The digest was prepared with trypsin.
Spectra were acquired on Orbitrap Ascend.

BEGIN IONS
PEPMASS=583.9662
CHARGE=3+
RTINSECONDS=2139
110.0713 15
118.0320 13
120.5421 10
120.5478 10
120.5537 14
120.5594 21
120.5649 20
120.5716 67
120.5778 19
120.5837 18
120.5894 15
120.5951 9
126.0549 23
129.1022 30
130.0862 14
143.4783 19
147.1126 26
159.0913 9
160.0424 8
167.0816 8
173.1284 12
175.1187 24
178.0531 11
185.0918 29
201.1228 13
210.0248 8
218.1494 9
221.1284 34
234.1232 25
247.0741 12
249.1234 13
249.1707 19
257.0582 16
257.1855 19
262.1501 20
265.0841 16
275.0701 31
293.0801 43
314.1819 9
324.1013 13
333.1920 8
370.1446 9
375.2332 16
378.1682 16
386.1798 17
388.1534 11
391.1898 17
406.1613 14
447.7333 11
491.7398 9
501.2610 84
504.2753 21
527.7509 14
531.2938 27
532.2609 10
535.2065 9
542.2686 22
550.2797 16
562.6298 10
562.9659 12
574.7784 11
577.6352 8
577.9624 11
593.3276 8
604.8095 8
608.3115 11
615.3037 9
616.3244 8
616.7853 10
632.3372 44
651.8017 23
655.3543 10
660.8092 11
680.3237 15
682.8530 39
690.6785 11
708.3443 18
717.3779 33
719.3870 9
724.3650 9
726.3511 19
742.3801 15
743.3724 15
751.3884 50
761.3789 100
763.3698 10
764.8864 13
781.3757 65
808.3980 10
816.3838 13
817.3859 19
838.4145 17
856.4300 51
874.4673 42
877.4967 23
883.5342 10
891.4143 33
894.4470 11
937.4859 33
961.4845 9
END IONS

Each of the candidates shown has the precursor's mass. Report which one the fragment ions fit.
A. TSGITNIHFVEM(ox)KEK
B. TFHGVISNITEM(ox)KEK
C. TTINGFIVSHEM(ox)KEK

Best fit: B
The b and y ions that match come to 3 for A, 15 for B and 3 for C.

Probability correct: 99%
Fragment matches: H immonium 110.07, y1-H2O+ 129.10, y1-NH3+ 130.09, y1+ 147.11, a2+ 221.13, b2+ 249.12, b3+ 386.18, y6++ 391.19, y7++ 447.73, y13+++ 501.26, b5+ 542.27, y14+++ 550.28, precursor-CH4SO+++ 562.63, precursor-CH4SO+++ isotope 562.97, precursor-H2O+++ 577.96, y10++ 604.81, y5-CH4SO+ 616.32, b6+ 655.35, y5+ 680.32, y12++ 682.85, y6-CH4SO+ 717.38, y13-CH4SO++ 719.39, b7-H2O+ 724.37, b7+ 742.38, y13++ 751.39, y6-H2O+ 763.37, y6+ 781.38, b8-H2O+ 838.41, b8+ 856.43, y7+ 894.45